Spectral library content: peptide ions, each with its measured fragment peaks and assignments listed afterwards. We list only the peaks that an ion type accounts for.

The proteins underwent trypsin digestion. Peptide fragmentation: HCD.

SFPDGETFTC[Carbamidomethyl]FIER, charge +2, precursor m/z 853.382
120.0812 89 imm. F
158.0926 20 y1-NH3
175.1194 72 y1
207.1128 100 a2
270.1067 35 int PDG
399.1508 48 int PDGE
724.3450 24 y5
736.3298 54 y12²⁺
825.3948 66 y6
972.4636 69 y7
1073.5055 87 y8
1202.5576 24 y9
1259.5746 83 y10
1374.6055 67 y11
1471.6569 56 y12
Estimated probability: 99%

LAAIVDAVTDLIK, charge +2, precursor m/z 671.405
129.1026 18 y1-H2O
130.0866 16 y1-NH3
147.1126 21 y1
157.1337 57 a2
185.1287 100 b2
185.1648 12 int IV-CO
201.1241 7 int VT
213.1602 9 int IV
256.1658 86 b3
260.1975 7 y2
286.1400 13 int VDA
330.1661 8 int TDL
341.2546 18 a4
355.2346 10 int AAIV
369.2489 11 b4
373.2817 9 y3
589.3535 11 y5
688.4193 8 y6
759.4597 10 y7
874.4876 33 y8
973.5558 42 y9
1086.6378 12 y10
Estimated probability: 99%